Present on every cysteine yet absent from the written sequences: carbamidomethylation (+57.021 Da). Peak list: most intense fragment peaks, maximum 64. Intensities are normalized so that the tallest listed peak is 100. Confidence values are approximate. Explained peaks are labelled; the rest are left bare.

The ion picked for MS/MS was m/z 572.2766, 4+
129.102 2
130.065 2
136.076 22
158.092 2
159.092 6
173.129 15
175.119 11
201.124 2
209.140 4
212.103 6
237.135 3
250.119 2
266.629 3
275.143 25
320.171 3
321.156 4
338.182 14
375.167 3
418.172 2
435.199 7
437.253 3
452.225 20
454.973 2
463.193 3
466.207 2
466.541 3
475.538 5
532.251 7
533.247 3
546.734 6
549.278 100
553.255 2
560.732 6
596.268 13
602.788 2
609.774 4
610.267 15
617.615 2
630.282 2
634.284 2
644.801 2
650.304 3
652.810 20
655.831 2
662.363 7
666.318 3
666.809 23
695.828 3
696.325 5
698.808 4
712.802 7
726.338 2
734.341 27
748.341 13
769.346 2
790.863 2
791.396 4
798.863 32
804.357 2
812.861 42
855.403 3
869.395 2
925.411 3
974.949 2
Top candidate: unknown

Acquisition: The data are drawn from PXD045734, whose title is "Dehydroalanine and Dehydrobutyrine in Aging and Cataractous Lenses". The sample derives from Homo sapiens. The proteins underwent trypsin digestion. Fragmentation was carried out by HCD, with Q Exactive as the instrument.